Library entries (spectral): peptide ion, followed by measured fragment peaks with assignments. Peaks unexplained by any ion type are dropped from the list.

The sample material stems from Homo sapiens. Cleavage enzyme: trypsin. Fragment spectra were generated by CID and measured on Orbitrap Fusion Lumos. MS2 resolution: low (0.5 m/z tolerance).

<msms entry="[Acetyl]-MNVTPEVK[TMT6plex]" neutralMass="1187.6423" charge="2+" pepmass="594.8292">
<data>
  <ion Mz="701.50" rel="100" assignment="y4"/>
  <ion Mz="488.27" rel="75" assignment="b4"/>
  <ion Mz="802.52" rel="31" assignment="y5"/>
  <ion Mz="387.18" rel="21" assignment="b3"/>
  <ion Mz="376.38" rel="11" assignment="y1"/>
  <ion Mz="585.91" rel="10" assignment="precursor-H2O++"/>
  <ion Mz="813.44" rel="9" assignment="b7"/>
  <ion Mz="288.12" rel="5" assignment="b2"/>
  <ion Mz="508.31" rel="5" assignment="y7++"/>
  <ion Mz="401.82" rel="3" assignment="y5++"/>
  <ion Mz="557.25" rel="2" assignment="a5"/>
  <ion Mz="351.29" rel="2" assignment="y4++"/>
  <ion Mz="475.37" rel="2" assignment="y2"/>
  <ion Mz="489.28" rel="2" assignment="b4 iso1"/>
  <ion Mz="683.49" rel="1" assignment="y4-H2O"/>
  <ion Mz="471.24" rel="1" assignment="b4-NH3"/>
</data>
</msms>
Conf.: high

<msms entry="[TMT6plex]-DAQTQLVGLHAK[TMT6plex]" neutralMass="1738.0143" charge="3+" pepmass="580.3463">
<data>
  <ion Mz="447.33" rel="100" assignment="y2"/>
  <ion Mz="376.24" rel="67" assignment="y1"/>
  <ion Mz="646.94" rel="67" assignment="b10++"/>
  <ion Mz="754.45" rel="52" assignment="y5"/>
  <ion Mz="682.42" rel="38" assignment="b11++"/>
  <ion Mz="377.83" rel="37" assignment="y5++"/>
  <ion Mz="292.73" rel="32" assignment="y3++"/>
  <ion Mz="773.42" rel="25" assignment="b5"/>
  <ion Mz="1155.68" rel="23" assignment="b9"/>
  <ion Mz="443.70" rel="22" assignment="b6++"/>
  <ion Mz="886.54" rel="21" assignment="b6"/>
  <ion Mz="574.43" rel="20" assignment="precursor-H2O+++"/>
  <ion Mz="493.47" rel="19" assignment="b7++"/>
  <ion Mz="1042.63" rel="16" assignment="b8"/>
  <ion Mz="985.56" rel="16" assignment="b7"/>
  <ion Mz="521.76" rel="15" assignment="b8++"/>
  <ion Mz="427.26" rel="13" assignment="y6++"/>
  <ion Mz="544.31" rel="11" assignment="b3"/>
  <ion Mz="637.99" rel="9" assignment="b10-H2O++"/>
  <ion Mz="853.53" rel="9" assignment="y6"/>
  <ion Mz="387.16" rel="8" assignment="b5++"/>
  <ion Mz="448.29" rel="7" assignment="y2 iso1"/>
</data>
</msms>
Conf.: high

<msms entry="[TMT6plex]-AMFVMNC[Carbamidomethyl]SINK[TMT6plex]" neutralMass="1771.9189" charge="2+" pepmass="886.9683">
<data>
  <ion Mz="1095.54" rel="100" assignment="y7"/>
  <ion Mz="678.44" rel="77" assignment="b4"/>
  <ion Mz="579.30" rel="68" assignment="b3"/>
  <ion Mz="878.36" rel="62" assignment="precursor-H2O++"/>
  <ion Mz="964.48" rel="60" assignment="y6"/>
  <ion Mz="1194.62" rel="59" assignment="y8"/>
  <ion Mz="1341.67" rel="51" assignment="y9"/>
  <ion Mz="809.44" rel="48" assignment="b5"/>
  <ion Mz="432.25" rel="39" assignment="b2"/>
  <ion Mz="1472.65" rel="39" assignment="y10"/>
  <ion Mz="490.31" rel="35" assignment="y2"/>
  <ion Mz="850.49" rel="32" assignment="y5"/>
  <ion Mz="690.44" rel="28" assignment="y4"/>
  <ion Mz="923.52" rel="27" assignment="b6"/>
  <ion Mz="1397.59" rel="26" assignment="b10"/>
  <ion Mz="1283.59" rel="22" assignment="b9"/>
  <ion Mz="1170.51" rel="20" assignment="b8"/>
  <ion Mz="301.17" rel="20" assignment="b1"/>
  <ion Mz="1083.49" rel="19" assignment="b7"/>
  <ion Mz="376.24" rel="18" assignment="y1"/>
  <ion Mz="551.31" rel="17" assignment="a3"/>
  <ion Mz="603.44" rel="15" assignment="y3"/>
  <ion Mz="1265.59" rel="15" assignment="b9-H2O"/>
  <ion Mz="1398.53" rel="14" assignment="b10 iso1"/>
  <ion Mz="650.39" rel="13" assignment="a4"/>
  <ion Mz="833.37" rel="10" assignment="y5-NH3"/>
  <ion Mz="473.32" rel="9" assignment="y2-NH3"/>
  <ion Mz="404.31" rel="8" assignment="a2"/>
</data>
</msms>
Conf.: high

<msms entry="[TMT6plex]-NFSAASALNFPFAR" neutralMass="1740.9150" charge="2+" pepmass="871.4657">
<data>
  <ion Mz="862.60" rel="100" assignment="precursor-H2O++"/>
  <ion Mz="1251.59" rel="59" assignment="y12"/>
  <ion Mz="491.22" rel="42" assignment="b2"/>
  <ion Mz="1022.53" rel="37" assignment="y9"/>
  <ion Mz="1164.60" rel="36" assignment="y11"/>
  <ion Mz="1398.67" rel="35" assignment="y13"/>
  <ion Mz="1105.55" rel="32" assignment="b9"/>
  <ion Mz="1093.54" rel="31" assignment="y10"/>
  <ion Mz="720.40" rel="27" assignment="b5"/>
  <ion Mz="578.36" rel="23" assignment="b3"/>
  <ion Mz="991.41" rel="22" assignment="b8"/>
  <ion Mz="490.22" rel="20" assignment="y4"/>
  <ion Mz="344.20" rel="19" assignment="b1"/>
</data>
</msms>
Conf.: high

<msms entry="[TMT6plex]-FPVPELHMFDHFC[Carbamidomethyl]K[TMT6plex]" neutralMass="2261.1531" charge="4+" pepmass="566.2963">
<data>
  <ion Mz="488.90" rel="100" assignment="y9+++"/>
  <ion Mz="607.50" rel="90" assignment="y7++"/>
  <ion Mz="451.14" rel="68" assignment="y8+++"/>
  <ion Mz="536.25" rel="55" assignment="y2"/>
  <ion Mz="799.51" rel="52" assignment="b5"/>
  <ion Mz="722.15" rel="52" assignment="b10++"/>
  <ion Mz="573.34" rel="44" assignment="b3"/>
  <ion Mz="525.54" rel="38" assignment="b7++"/>
  <ion Mz="342.34" rel="36" assignment="y3++"/>
  <ion Mz="377.22" rel="35" assignment="b1"/>
  <ion Mz="800.48" rel="35" assignment="b5 iso1"/>
  <ion Mz="376.28" rel="30" assignment="y1"/>
  <ion Mz="675.72" rel="27" assignment="y8++"/>
  <ion Mz="912.55" rel="25" assignment="b6"/>
  <ion Mz="527.58" rel="25" assignment="b11+++"/>
  <ion Mz="537.27" rel="24" assignment="y2 iso1"/>
  <ion Mz="410.91" rel="16" assignment="y4++"/>
  <ion Mz="574.32" rel="16" assignment="b3 iso1"/>
  <ion Mz="913.47" rel="16" assignment="b6 iso1"/>
  <ion Mz="790.30" rel="16" assignment="b11++"/>
  <ion Mz="683.39" rel="15" assignment="y3"/>
  <ion Mz="732.25" rel="13" assignment="y9++"/>
  <ion Mz="545.33" rel="12" assignment="a3"/>
  <ion Mz="591.04" rel="12" assignment="b8++"/>
  <ion Mz="629.73" rel="10" assignment="b13+++ or y13+++"/>
  <ion Mz="797.16" rel="10" assignment="y10++"/>
</data>
</msms>
Conf.: high